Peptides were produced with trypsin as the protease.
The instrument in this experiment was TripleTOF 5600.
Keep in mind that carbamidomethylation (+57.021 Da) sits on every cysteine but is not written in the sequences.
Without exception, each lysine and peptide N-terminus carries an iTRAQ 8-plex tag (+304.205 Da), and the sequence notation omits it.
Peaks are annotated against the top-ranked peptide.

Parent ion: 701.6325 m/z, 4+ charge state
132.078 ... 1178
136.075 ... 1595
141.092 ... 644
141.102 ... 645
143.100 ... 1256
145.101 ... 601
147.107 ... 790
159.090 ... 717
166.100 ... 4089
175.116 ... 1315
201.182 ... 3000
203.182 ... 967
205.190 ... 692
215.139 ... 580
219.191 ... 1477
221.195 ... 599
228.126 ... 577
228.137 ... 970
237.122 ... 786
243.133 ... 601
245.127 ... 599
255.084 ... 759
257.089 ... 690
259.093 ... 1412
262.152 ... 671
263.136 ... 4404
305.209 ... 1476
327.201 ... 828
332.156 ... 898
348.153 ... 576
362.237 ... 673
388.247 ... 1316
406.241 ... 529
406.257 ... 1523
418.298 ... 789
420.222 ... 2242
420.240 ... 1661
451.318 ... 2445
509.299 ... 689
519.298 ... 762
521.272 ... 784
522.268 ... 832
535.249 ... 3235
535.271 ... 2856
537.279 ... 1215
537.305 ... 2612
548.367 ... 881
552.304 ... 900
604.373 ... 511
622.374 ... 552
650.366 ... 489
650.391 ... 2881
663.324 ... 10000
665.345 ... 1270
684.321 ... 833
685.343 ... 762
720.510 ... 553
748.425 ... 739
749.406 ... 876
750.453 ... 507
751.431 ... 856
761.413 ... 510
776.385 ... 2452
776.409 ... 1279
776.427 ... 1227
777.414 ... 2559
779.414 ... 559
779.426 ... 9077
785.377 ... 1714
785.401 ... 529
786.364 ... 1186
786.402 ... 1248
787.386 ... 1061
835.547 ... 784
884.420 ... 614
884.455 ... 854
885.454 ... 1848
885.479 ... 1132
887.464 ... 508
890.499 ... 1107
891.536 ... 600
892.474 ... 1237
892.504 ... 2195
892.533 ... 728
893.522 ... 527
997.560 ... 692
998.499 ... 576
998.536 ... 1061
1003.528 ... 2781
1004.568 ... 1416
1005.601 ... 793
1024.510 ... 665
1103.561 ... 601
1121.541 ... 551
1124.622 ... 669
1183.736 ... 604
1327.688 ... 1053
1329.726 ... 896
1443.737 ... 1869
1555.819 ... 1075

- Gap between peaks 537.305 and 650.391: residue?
  For a gap of 113.086, the match is leucine or isoleucine (L/I), with residue mass 113.084.

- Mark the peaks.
  451.318: y1+ +K, 720.510: y3+ +RI, 519.298: y6++ +SDD, 1124.622: y7+ +S, 1443.737: y10+ +DGF, 406.257: b1+ +T, 537.305: b2+ +M, 650.391: b3+ +L, 779.426: b4+ +E, 892.504: b5+ +L, 1005.601: b6+ +L, 761.413: b4-H2O+, 509.299: a2+, 751.431: a4+

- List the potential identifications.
  TMLELLNQLDGFSSDDRIK - 99%
Further peaks fit a co-eluting peptide: DDQILNVLVTYTASSR, charge 3, m/z 700.38; its peaks: 262.152: y2+, 420.222: y4+, 663.324: b3+, 776.409: b4+, 785.377: y7+